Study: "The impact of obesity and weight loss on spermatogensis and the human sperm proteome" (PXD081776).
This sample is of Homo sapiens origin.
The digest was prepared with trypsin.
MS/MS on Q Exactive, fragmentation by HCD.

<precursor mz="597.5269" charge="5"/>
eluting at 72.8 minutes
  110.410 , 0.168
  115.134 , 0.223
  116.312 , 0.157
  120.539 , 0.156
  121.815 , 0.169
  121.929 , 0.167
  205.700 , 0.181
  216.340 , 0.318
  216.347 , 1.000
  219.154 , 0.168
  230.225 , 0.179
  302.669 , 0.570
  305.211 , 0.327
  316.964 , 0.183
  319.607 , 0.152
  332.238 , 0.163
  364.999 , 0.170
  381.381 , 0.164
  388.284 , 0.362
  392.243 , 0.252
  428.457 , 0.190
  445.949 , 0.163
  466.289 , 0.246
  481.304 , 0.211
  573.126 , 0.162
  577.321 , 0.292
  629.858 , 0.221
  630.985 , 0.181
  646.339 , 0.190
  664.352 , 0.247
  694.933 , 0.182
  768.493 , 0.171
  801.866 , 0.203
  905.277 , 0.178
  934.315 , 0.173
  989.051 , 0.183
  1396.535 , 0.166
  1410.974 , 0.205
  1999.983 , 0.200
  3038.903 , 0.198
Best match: (+304.21)-SGQSADSK(+304.21)QDLLSHEQK(+304.21)GR
How sure: 60%
Next best: other [40%]
Observed mass: 2982.598 Da
What each peak is:
  110.410 , 0.168 = ?
  115.134 , 0.223 = ?
  116.312 , 0.157 = ?
  120.539 , 0.156 = ?
  121.815 , 0.169 = ?
  121.929 , 0.167 = ?
  205.700 , 0.181 = ?
  216.340 , 0.318 = ?
  216.347 , 1.000 = ?
  219.154 , 0.168 = ?
  230.225 , 0.179 = ?
  302.669 , 0.570 = ?
  305.211 , 0.327 = ?
  316.964 , 0.183 = ?
  319.607 , 0.152 = ?
  332.238 , 0.163 = ?
  364.999 , 0.170 = ?
  381.381 , 0.164 = ?
  388.284 , 0.362 = ?
  392.243 , 0.252 = b_1
  428.457 , 0.190 = ?
  445.949 , 0.163 = ?
  466.289 , 0.246 = ?
  481.304 , 0.211 = ?
  573.126 , 0.162 = ?
  577.321 , 0.292 = b_3
  629.858 , 0.221 = y_8²⁺
  630.985 , 0.181 = ?
  646.339 , 0.190 = b_4-H2O
  664.352 , 0.247 = b_4
  694.933 , 0.182 = ?
  768.493 , 0.171 = ?
  801.866 , 0.203 = ?
  905.277 , 0.178 = ?
  934.315 , 0.173 = ?
  989.051 , 0.183 = ?
  1396.535 , 0.166 = ?
  1410.974 , 0.205 = ?
  1999.983 , 0.200 = ?
  3038.903 , 0.198 = ?